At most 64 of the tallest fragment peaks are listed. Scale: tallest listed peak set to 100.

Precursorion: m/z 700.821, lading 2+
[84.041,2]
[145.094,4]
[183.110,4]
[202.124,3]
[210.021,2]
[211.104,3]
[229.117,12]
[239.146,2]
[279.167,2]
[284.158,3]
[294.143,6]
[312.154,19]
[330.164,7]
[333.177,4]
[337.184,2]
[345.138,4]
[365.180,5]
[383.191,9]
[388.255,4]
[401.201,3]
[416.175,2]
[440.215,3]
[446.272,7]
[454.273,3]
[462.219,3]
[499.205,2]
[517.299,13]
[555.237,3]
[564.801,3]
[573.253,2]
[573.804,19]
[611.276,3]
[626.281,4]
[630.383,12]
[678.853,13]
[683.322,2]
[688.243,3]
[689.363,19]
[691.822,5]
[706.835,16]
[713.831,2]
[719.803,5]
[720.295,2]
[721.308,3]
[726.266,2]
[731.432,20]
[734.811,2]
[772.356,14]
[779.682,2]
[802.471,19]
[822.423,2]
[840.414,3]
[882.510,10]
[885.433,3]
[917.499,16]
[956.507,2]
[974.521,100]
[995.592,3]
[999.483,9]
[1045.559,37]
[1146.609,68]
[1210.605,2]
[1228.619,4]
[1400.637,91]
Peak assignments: 1400.637 is precursor | 772.356 is y6 | 999.483 is y8 | 691.822 is precursor-H2O²⁺ | 333.177 is y3 | 462.219 is y4 | 885.433 is y7 | 611.276 is b6-H2O
Sequences that fit: {"ESGQNLFYEGEK": 0.90}
Cleavages seen: 5 of 11; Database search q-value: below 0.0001; Order not fixed by the main ion series: E1-Q4, F7-Y8, G10-K12

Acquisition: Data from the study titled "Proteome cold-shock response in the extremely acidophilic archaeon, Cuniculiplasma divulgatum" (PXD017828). The sample is from Cuniculiplasma divulgatum. Conditions of this sample: strain: S5 (JCM 30642T); material: cells; medium: modified DSMZ medium 88. Proteins were cut into peptides with trypsin.